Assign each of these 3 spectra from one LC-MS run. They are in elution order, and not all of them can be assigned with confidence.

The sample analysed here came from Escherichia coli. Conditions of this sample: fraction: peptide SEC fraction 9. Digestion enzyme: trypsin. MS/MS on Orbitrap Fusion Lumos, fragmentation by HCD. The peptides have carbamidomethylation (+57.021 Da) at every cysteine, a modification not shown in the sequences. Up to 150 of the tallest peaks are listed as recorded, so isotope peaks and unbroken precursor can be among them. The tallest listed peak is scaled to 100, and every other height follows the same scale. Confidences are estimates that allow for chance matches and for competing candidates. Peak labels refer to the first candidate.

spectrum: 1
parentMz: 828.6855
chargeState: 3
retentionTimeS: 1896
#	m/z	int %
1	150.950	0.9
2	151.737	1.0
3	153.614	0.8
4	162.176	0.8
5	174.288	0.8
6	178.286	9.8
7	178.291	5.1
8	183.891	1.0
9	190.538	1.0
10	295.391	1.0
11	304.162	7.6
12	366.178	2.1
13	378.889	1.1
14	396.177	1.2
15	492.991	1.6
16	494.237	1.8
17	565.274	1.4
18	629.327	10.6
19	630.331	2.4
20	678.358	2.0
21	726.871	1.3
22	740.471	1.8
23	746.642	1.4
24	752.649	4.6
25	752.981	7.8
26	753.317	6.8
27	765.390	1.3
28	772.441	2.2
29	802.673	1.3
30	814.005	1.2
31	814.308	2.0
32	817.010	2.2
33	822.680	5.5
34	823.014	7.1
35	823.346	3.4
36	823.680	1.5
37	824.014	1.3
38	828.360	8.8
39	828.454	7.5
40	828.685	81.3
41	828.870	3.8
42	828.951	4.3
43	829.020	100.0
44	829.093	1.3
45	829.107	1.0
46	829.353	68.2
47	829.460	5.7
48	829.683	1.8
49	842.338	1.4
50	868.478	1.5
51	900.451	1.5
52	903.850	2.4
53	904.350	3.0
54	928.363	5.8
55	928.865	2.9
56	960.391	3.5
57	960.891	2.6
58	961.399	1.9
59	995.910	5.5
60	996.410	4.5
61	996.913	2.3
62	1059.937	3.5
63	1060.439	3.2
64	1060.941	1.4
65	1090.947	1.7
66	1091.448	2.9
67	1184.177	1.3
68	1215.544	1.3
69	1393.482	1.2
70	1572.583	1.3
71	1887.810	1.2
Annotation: 304.162 y2, 366.178 b3, 494.237 b4, 565.274 b5, 629.327 y5, 630.331 y5 M+1, 678.358 b6, 752.649 y19+++, 752.981 y19+++ M+1, 753.317 y19+++ M+2, 765.390 b7, 822.680 prec-H2O+++, 823.014 prec-H2O+++ M+1, 823.346 prec-H2O+++ M+2, 823.680 prec-H2O+++ M+3, 828.685 prec+++, 829.020 prec+++ M+1, 829.353 prec+++ M+2, 829.683 prec+++ M+3, 842.338 b14++, 903.850 y15++, 904.350 y15++ M+1, 928.363 b16++, 928.865 b16++ M+1, 960.391 y16++, 960.891 y16++ M+1, 961.399 y16++ M+2, 995.910 y17++, 996.410 y17++ M+1, 996.913 y17++ M+2, 1059.937 y18++, 1060.439 y18++ M+1, 1060.941 y18++ M+2, 1090.947 b19++, 1091.448 b19++ M+1, 1393.482 y11-NH3
Best hit: LN(deam)HQAISATHCCECGDPIDER
Confidence: 0.85
Also possible: anything else 0.15
Share of listed intensity explained: 82%
Backbone bonds with an ion: 9 of 20

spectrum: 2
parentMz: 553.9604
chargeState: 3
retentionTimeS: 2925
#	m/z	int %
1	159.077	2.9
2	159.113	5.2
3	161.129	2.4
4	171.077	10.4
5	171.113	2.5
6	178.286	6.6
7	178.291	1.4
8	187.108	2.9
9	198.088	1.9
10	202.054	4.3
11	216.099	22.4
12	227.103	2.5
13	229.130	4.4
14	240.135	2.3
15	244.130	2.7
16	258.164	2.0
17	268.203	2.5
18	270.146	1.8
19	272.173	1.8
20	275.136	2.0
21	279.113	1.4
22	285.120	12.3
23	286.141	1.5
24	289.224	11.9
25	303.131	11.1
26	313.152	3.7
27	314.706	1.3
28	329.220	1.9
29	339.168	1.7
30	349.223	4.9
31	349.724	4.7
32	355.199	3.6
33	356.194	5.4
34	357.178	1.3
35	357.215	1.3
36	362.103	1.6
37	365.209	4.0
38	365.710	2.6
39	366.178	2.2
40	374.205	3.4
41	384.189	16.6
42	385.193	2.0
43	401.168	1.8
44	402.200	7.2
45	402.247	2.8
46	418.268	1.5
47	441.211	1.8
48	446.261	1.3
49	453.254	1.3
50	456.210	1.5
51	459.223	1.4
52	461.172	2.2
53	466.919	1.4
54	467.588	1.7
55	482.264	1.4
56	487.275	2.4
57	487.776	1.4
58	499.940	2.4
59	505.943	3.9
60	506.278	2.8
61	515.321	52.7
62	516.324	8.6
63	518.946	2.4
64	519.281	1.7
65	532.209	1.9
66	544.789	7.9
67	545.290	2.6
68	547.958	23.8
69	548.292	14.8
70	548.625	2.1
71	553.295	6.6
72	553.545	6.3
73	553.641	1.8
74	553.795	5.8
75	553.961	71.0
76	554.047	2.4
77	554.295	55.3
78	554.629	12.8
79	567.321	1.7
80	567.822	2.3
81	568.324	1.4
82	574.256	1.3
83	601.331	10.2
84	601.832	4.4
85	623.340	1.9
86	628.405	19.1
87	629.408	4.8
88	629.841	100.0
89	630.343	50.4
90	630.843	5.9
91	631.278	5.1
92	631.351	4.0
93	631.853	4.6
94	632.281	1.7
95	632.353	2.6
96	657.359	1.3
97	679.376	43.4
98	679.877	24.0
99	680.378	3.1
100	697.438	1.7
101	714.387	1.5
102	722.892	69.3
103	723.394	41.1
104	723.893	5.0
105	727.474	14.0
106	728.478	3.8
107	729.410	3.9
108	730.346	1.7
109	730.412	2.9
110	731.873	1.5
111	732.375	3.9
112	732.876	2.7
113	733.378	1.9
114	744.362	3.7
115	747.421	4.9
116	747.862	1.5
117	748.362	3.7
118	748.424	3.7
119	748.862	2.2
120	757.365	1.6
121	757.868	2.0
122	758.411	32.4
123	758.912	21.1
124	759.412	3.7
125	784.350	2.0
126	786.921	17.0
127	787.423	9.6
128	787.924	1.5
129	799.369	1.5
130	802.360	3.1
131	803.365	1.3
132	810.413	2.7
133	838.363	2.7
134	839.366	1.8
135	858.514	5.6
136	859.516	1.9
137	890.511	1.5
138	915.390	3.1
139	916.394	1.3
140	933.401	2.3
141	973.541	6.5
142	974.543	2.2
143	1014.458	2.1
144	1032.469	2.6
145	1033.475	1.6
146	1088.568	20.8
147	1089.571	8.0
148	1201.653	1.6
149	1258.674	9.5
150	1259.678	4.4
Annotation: 159.077 int AS, 159.113 int SV-CO, 171.113 int GI, 187.108 int SV, 198.088 b3-H2O, 216.099 b3, 227.103 int PE, 244.130 int SVG, 258.164 y4++, 275.136 a4, 285.120 b4-H2O, 286.141 int GID, 289.224 y2, 303.131 b4, 314.706 y5++, 357.215 int SVGI, 362.103 int DDM, 374.205 a5, 384.189 b5-H2O, 385.193 b5-H2O M+1, 401.168 int GIDD, 402.200 b5, 418.268 y3, 441.211 b6-H2O, 459.223 b6, 461.172 int DDMV, 482.264 y13+++, 487.275 y8++, 487.776 y8++ M+1, 505.943 y14+++, 506.278 y14+++ M+1, 515.321 y4, 516.324 y4 M+1, 544.789 y9++, 545.290 y9++ M+1, 547.958 prec-H2O+++, 548.292 prec-H2O+++ M+1, 548.625 prec-H2O+++ M+2, 553.961 prec+++, 554.295 prec+++ M+1, 554.629 prec+++ M+2, 601.331 y10++, 601.832 y10++ M+1, 628.405 y5, 629.408 y5 M+1, 629.841 y11++, 630.343 y11++ M+1, 630.843 y11++ M+2, 631.351 y11++ M+3, 679.376 y12++, 679.877 y12++ M+1, 680.378 y12++ M+2, 722.892 y13++, 723.394 y13++ M+1, 723.893 y13++ M+2, 727.474 y6, 728.478 y6 M+1, 758.411 y14++, 758.912 y14++ M+1, 759.412 y14++ M+2, 784.350 b9-H2O, 786.921 y15++, 787.423 y15++ M+1, 787.924 y15++ M+2, 802.360 b9, 803.365 b9 M+1, 858.514 y7, 859.516 y7 M+1, 915.390 b10-H2O, 916.394 b10-H2O M+1, 933.401 b10, 973.541 y8, 974.543 y8 M+1, 1014.458 b11-H2O, 1032.469 b11, 1033.475 b11 M+1, 1088.568 y9, 1089.571 y9 M+1, 1201.653 y10, 1258.674 y11, 1259.678 y11 M+1
Best hit: SGASVGIDDMVIPEK(me)K
Confidence: 0.55
Also possible: SGASVGIDDMVIPEKK(me) 0.20; SGASVGIDDMVIPE(me)KK 0.15
Localization is not certain.
Organism: Escherichia coli

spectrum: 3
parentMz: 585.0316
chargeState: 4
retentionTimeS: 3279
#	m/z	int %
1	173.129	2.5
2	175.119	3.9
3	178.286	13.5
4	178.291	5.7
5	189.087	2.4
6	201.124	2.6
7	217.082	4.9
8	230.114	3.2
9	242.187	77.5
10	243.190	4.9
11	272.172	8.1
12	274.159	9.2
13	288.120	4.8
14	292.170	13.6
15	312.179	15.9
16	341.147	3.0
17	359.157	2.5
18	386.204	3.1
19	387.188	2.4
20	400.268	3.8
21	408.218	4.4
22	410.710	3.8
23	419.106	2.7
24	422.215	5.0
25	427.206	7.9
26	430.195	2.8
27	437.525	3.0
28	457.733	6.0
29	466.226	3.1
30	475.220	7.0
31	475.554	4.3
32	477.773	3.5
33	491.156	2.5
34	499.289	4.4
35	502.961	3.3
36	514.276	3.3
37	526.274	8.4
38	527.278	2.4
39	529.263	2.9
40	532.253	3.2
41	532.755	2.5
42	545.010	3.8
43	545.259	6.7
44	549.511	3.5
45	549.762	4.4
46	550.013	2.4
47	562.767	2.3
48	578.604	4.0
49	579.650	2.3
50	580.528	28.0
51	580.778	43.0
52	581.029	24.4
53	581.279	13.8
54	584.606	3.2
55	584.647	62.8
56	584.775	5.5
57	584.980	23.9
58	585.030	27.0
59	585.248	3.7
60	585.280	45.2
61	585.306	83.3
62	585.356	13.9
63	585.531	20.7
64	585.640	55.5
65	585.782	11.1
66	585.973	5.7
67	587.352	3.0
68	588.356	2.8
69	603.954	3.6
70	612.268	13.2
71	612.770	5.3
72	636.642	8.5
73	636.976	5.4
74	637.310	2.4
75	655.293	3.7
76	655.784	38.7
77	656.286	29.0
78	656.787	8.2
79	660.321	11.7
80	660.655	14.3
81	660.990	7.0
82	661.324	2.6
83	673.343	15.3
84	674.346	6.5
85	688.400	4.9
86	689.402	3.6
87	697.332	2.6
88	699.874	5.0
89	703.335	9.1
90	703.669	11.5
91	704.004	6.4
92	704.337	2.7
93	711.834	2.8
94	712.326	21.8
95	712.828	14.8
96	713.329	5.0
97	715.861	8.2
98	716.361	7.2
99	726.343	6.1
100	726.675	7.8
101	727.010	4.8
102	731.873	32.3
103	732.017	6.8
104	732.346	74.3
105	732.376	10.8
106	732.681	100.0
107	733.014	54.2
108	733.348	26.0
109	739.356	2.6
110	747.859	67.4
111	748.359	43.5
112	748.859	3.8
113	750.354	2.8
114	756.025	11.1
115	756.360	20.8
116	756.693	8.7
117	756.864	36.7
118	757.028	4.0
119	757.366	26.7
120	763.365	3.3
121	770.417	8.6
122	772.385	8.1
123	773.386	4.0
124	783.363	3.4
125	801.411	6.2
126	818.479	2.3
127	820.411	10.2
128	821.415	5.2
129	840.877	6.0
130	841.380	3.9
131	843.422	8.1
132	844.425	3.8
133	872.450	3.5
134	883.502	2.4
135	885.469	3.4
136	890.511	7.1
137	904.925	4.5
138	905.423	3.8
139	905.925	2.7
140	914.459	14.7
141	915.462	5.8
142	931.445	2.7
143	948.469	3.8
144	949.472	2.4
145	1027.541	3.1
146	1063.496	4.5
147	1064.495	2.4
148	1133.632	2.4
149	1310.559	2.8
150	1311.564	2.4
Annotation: 173.129 int LS-CO, 175.119 y1, 189.087 int SE-CO, 201.124 int LS, 217.082 int SE, 230.114 b3, 288.120 int ASE, 312.179 y2, 341.147 b4-H2O, 359.157 b4, 386.204 int KDAA, 387.188 int SEAV, 410.710 y6++, 422.215 b9++, 427.206 y3, 430.195 b5, 437.525 y10+++, 457.733 b10++, 466.226 y7-NH3++, 475.220 y11+++, 475.554 y11+++ M+1, 491.156 int SCDQ, 514.276 b11++, 526.274 y4, 527.278 y4 M+1, 529.263 b6, 532.253 y8++, 532.755 y8++ M+1, 549.511 y19++++, 549.762 y19++++ M+1, 550.013 y19++++ M+2, 580.528 prec-H2O++++, 580.778 prec-NH3++++, 581.029 prec-NH3++++ M+1, 581.279 prec-NH3++++ M+2, 585.030 prec++++, 585.280 prec++++ M+1, 585.531 prec++++ M+2, 585.782 prec++++ M+3, 612.268 y9++, 612.770 y9++ M+1, 636.642 y16+++, 636.976 y16+++ M+1, 637.310 y16+++ M+2, 655.784 y10++, 656.286 y10++ M+1, 656.787 y10++ M+2, 660.321 y17+++, 660.655 y17+++ M+1, 660.990 y17+++ M+2, 661.324 y17+++ M+3, 673.343 y5, 674.346 y5 M+1, 703.335 y18+++, 703.669 y18+++ M+1, 704.004 y18+++ M+2, 704.337 y18+++ M+3, 712.326 y11++, 712.828 y11++ M+1, 713.329 y11++ M+2, 732.346 y19+++, 732.681 y19+++ M+1, 733.014 y19+++ M+2, 733.348 y19+++ M+3, 756.025 y20+++, 756.360 y20+++ M+1, 756.693 y20+++ M+2, 757.028 y20+++ M+3, 772.385 b8, 773.386 b8 M+1, 783.363 y13++, 820.411 y6, 821.415 y6 M+1, 840.877 y14++, 841.380 y14++ M+1, 843.422 b9, 844.425 b9 M+1, 904.925 y15++, 905.423 y15++ M+1, 905.925 y15++ M+2, 914.459 b10, 915.462 b10 M+1, 931.445 y7-NH3, 948.469 y7, 949.472 y7 M+1, 1027.541 b11, 1063.496 y8, 1064.495 y8 M+1, 1310.559 y10, 1311.564 y10 M+1
Best hit: AASEAVKDAALSCDQFFVN(deam)HR
Confidence: 0.99
Share of listed intensity explained: 56%
Backbone bonds with an ion: 20 of 20
Organism: Escherichia coli